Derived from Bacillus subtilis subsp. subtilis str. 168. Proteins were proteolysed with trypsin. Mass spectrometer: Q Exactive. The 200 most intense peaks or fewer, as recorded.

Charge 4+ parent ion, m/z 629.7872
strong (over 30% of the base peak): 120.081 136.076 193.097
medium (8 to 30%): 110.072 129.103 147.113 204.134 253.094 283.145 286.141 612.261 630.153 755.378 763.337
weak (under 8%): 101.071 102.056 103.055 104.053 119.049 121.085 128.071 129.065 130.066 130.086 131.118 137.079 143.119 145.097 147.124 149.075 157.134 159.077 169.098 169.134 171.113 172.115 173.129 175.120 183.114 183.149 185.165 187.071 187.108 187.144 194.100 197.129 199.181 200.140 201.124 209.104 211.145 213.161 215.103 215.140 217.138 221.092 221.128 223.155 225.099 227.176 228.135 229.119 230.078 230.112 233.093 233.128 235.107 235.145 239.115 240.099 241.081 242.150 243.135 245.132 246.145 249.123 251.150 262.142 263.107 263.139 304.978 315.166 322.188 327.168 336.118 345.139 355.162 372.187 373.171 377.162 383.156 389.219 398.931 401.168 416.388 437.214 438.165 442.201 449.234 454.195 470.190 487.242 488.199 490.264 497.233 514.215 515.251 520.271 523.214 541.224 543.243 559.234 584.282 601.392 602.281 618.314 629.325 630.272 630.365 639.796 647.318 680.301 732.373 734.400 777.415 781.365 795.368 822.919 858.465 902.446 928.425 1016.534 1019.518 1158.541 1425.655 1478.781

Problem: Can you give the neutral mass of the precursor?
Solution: (m/z − 1.00728) × 4 = 2515.120 Da.

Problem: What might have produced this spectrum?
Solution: LAHDNETFYFDNFFHQTGQGK, high

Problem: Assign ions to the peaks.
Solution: y1+ (147.113); y2+ (204.134); y4+ (389.219); y5+ (490.264); y6+ (618.314); y7+ (755.378); y8+ (902.446); y11++ (639.796); y12+ (1425.655); b3+ (322.188); b4+ (437.214); b6+ (680.301); b8+ (928.425); y1-H2O+ (129.103); y1-NH3+ (130.086); y2-NH3+ (187.108); y3-NH3+ (315.166); y4-NH3+ (372.187); b7-H2O+ (763.337); a2+ (157.134); internal TG (159.077); internal AH (209.104); internal TF-CO (221.128); internal HD-CO (225.099); internal DN (230.078); internal QT (230.112); internal TF (249.123); internal HD (253.094); internal NET (345.139); Q immonium (101.071); E immonium (102.056); H immonium (110.072); F immonium (120.081); Y immonium (136.076); F immonium isotope (121.085); Y immonium isotope (137.079)

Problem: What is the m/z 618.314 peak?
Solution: Identity of m/z 618.314: y6+ - the last 6 residues (QTGQGK), charge 1+.

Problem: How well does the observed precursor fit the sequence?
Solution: That is an error of +0.2 ppm, since the calculated m/z is 629.7871.

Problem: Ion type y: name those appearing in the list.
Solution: y1, y2, y4, y5, y6, y7, y8, y11 and y12.

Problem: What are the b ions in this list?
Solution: b3, b4, b6 and b8.